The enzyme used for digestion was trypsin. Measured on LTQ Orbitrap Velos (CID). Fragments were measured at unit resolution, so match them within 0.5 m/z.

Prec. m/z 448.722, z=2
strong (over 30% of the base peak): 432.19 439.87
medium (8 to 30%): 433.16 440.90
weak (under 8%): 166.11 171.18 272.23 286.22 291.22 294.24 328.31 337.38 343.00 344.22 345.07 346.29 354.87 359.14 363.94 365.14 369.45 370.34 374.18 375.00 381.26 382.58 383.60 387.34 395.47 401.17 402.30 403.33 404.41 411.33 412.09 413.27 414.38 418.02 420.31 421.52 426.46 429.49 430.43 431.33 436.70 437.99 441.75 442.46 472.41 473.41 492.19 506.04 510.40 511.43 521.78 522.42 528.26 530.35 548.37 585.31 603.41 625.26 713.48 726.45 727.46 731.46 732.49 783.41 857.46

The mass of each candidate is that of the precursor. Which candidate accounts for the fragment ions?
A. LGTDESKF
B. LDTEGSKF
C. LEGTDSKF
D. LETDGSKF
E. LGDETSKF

Best fit: A

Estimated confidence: secure, 99%
Peak labels:
166.11: y1
381.26: y3
625.26: y5
726.45: y6
363.94: y6^2
783.41: y7
387.34: b4
731.46: b7
439.87: precursor-H2O^2
727.46: y6 13C
732.49: b7 13C